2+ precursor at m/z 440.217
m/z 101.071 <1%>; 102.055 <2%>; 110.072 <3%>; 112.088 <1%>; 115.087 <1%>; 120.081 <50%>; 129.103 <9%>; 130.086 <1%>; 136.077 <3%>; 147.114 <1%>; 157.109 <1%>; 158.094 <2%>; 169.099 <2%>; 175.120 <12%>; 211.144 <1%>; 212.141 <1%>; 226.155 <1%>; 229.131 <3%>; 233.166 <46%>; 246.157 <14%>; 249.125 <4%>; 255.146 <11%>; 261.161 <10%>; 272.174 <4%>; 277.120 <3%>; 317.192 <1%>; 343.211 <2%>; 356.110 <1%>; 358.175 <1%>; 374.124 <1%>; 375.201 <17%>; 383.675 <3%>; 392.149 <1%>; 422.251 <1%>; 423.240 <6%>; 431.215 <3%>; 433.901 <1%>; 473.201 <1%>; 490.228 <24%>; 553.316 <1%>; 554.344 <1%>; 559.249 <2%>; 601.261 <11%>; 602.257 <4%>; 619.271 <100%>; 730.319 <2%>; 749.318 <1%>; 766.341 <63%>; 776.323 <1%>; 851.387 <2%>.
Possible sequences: {"LFEDEAR": "99%"}
PTMs: none
Calculated mass: 878.4134 Da
Share of listed intensity explained: 85%
Bond coverage: 6 of 6
Source protein: GMP synthase [glutamine-hydrolyzing] (guaA, A0A8S0VWK5)
Protein positions: 309-315
Neutral mass: 878.419 Da
Order taken from the database: none
Annotation:
102.06 → imm. E
112.09 → imm. R-NH3
120.08 → imm. F
157.11 → y1-H2O
158.09 → y1-NH3
175.12 → y1
229.13 → y2-NH3
233.17 → a2
246.16 → y2
249.13 → int FE-CO
261.16 → b2
277.12 → int FE
356.11 → int EDE-H2O
358.18 → y3-NH3
374.12 → int EDE
375.20 → y3
383.68 → y6^2
392.15 → int FED
431.22 → p-H2O^2
473.20 → y4-NH3
490.23 → y4
601.26 → y5-H2O
619.27 → y5
749.32 → y6-NH3
766.34 → y6

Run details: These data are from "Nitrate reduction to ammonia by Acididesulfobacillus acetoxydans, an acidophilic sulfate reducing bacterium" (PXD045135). Organism of origin: Acididesulfobacillus acetoxydans. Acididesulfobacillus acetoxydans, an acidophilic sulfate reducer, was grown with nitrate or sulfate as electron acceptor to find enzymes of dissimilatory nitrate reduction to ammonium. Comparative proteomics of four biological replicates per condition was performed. Recorded for this sample: strain: DSM 29876; material: cells; medium: anoxic basal medium with glycerol and yeast extract; time: mid-exponential phase; treatment: sulfate as electron acceptor (20 mM sulfate). Protein digestion was performed with trypsin. Precursors were fragmented using HCD; instrument: Orbitrap Exploris 480.